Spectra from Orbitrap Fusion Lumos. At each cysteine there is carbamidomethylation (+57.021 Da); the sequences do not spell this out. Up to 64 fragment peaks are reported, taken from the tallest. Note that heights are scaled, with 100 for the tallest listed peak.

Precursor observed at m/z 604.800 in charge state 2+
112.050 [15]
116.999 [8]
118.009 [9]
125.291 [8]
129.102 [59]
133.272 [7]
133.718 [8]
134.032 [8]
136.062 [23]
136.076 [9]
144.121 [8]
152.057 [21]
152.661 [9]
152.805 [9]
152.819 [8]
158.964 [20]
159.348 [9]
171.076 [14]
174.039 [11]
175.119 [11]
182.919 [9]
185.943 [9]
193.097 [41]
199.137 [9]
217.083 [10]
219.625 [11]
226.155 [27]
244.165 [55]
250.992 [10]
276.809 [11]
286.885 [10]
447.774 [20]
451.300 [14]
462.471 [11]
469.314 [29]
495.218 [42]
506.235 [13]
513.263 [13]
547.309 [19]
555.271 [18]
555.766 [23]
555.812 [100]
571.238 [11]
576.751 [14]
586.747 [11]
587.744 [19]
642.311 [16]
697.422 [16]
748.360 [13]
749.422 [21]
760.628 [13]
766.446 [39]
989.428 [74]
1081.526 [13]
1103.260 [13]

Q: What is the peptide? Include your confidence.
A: SEKS[Phospho]VEPKPK [99%]

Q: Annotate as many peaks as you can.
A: 129.10 y1-H2O, 217.08 b2, 226.16 y2-H2O, 244.17 y2, 447.77 y8-H3PO4++, 451.30 y4-H2O, 469.31 y4, 513.26 b5-H3PO4, 555.81 p-H3PO4++, 642.31 b6-H3PO4, 697.42 y6, 766.45 y7-H3PO4